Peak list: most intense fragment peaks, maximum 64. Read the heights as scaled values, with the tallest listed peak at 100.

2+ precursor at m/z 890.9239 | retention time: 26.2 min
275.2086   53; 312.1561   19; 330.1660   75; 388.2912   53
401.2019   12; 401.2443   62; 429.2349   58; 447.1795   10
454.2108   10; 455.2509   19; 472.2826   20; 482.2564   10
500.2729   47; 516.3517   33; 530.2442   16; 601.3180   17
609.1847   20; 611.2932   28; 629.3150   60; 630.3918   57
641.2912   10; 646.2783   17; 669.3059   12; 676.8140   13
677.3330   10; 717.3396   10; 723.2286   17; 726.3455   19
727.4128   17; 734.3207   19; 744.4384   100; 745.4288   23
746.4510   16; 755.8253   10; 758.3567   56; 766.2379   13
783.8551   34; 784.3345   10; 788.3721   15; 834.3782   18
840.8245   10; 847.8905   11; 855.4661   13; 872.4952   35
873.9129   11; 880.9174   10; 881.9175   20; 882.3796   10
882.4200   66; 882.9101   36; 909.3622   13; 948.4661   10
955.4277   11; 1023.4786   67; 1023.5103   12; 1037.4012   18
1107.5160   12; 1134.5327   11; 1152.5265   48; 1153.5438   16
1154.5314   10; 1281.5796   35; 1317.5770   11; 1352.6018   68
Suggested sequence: LTDVAEEC(+47.98)QNNQLKK
Assignment confidence: 90%
Also possible: none
PTMs: trioxidation on C8; Theoretical neutral mass: 1779.8309 Da; Intensity explained: 69%; Protein match: 1-phosphatidylinositol 4,5-bisphosphate phosphodiesterase beta-1 (PLCB1, Q9NQ66); Neutral mass: 1779.833 Da; Residues whose order the peaks leave open: none
Fragment matches: 275.2086 y2; 312.1561 b3-H2O; 330.1660 b3; 388.2912 y3; 429.2349 b4; 482.2564 b5-H2O; 500.2729 b5; 516.3517 y4; 601.3180 a6; 629.3150 b6; 630.3918 y5; 641.2912 y10++; 676.8140 y11++; 717.3396 y12-H2O++; 726.3455 y12++; 727.4128 y6-NH3; 744.4384 y6; 758.3567 b7; 783.8551 y13++; 834.3782 y14++; 855.4661 y7-NH3; 872.4952 y7; 881.9175 prec-H2O++; 882.4200 prec-NH3++; 909.3622 b8; 1023.4786 y8; 1037.4012 b9; 1134.5327 y9-H2O; 1152.5265 y9; 1281.5796 y10; 1352.6018 y11

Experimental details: Material from Homo sapiens was analysed. Experimental condition: material: cerebral cortex; clinical group: chronic traumatic encephalopathy; extract: sarkosyl-insoluble fraction. Enzyme: trypsin. Instrument: timsTOF Pro.